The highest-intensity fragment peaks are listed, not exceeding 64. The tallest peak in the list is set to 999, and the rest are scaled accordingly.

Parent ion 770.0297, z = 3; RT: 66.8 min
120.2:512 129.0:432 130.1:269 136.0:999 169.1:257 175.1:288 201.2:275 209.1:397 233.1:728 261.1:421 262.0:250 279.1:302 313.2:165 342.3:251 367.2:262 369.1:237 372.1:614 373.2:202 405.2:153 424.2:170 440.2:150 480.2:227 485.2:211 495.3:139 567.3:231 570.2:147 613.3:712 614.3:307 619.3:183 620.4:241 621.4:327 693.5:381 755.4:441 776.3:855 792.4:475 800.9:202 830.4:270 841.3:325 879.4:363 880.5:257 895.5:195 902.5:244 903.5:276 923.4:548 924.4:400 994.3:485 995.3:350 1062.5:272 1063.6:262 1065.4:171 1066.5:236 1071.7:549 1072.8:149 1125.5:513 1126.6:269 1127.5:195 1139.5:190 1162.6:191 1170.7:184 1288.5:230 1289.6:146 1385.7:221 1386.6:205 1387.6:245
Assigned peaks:
m/z 367.2: y3 +GYK
m/z 480.2: y4 +I
m/z 567.3: y5 +S
m/z 792.4: y7 +PQ
m/z 879.4: y8 +S
m/z 440.2: y8^2
m/z 994.3: y9 +D
m/z 1125.5: y10 +M
m/z 1288.5: y11 +Y
m/z 1385.7: y12 +P
m/z 693.5: y12^2
m/z 209.1: b2 +AH
m/z 372.1: b3 +Y
m/z 485.2: b4 +I
m/z 613.3: b5 +Q
m/z 776.3: b6 +Y
m/z 923.4: b7 +F
m/z 129.0: y1-H2O
m/z 903.5: y15-H2O^2
m/z 120.2: Imm-F
m/z 136.0: Imm-Y
m/z 373.2: b3+i
m/z 614.3: b5+i
m/z 880.5: y8+i
m/z 924.4: b7+i
m/z 995.3: y9+i
m/z 1126.6: y10+i
m/z 1289.6: y11+i
m/z 1386.6: y12+i
Putative IDs:
* AHYIQYFPYMDSPQSIGYK (prob. 99%)
Theoretical neutral mass: 2307.0670 Da | Share of listed intensity explained: 55% | Cleavages seen: 14 of 18 | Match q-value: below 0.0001 | Protein match: Protein-L-isoaspartate O-methyltransferase (XB5997770.L, A0A1L8FB13) | Protein positions: 74-92 | Precursor neutral mass: 2307.067 Da

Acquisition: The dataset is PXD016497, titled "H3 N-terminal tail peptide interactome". Source organism: Xenopus laevis. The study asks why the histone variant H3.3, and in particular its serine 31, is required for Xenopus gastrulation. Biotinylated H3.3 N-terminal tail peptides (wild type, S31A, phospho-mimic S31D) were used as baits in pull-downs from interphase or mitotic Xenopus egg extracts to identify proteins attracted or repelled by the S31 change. Sample conditions: material: egg extract; extract: biotinylated H3.3 N-terminal tail peptide pull-down, streptavidin beads. The digesting enzyme was trypsin. Fragmentation by HCD; spectra measured on Orbitrap Fusion. The fragment scans are low resolution (about ±0.5 m/z).